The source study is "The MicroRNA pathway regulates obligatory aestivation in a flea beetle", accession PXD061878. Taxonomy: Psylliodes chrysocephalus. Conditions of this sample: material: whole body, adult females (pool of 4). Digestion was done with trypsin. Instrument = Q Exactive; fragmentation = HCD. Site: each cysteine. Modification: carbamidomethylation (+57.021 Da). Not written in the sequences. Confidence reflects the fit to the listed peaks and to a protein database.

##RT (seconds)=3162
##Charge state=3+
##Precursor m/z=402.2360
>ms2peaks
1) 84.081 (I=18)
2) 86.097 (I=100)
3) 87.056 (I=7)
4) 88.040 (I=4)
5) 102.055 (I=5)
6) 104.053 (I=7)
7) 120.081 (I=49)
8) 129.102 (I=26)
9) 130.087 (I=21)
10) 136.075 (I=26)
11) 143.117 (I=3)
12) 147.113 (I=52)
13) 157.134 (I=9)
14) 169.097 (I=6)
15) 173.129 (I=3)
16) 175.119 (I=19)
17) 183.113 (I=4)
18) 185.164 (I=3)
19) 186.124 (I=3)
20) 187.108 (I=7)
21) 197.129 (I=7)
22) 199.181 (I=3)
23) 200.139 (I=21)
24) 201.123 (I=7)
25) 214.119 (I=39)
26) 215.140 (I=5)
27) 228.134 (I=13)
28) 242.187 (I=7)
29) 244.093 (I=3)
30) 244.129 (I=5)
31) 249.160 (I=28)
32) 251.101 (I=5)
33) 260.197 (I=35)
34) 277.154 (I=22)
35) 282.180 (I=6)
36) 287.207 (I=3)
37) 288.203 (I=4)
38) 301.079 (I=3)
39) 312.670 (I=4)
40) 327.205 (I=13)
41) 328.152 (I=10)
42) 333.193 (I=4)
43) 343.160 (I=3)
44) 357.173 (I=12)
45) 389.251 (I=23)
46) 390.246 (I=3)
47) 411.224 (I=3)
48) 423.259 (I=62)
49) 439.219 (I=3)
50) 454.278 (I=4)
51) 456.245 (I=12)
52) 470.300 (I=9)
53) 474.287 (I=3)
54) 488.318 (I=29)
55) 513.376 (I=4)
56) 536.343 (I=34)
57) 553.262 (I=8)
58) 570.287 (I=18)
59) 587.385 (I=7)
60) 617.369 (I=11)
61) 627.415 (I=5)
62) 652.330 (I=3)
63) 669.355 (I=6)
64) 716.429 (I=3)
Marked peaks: 86.097: imm. L/I, 423.259: y3, 147.113: y1, 214.119: b2, 260.197: y2, 536.343: y4, 249.160: int. IY-CO, 129.102: y1-H2O, 136.075: imm. Y, 277.154: int. IY, 200.139: int. NI-CO, 130.087: y1-NH3, 570.287: b5, 84.081: imm. K-NH3, 228.134: int. NI, 327.205: b3, 456.245: b4, 553.262: b5-NH3, 87.056: imm. N, 242.187: y2-H2O, 669.355: b6, 102.055: imm. E, 186.124: a2, 244.093: int. EN, 439.219: b4-NH3, 652.330: b6-NH3, 343.160: int. ENV
Suggested sequence: VNIENVIYLK, near certain, 99%
Formula: C56H93N13O16
Theoretical neutral mass: 1203.6863 Da
Error: -0.1 ppm
Matched intensity: 67%
Backbone bonds with an ion: 8 of 9
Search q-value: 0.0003
Precursor neutral mass: 1203.686 Da
Stretches of unproven order: V1-N2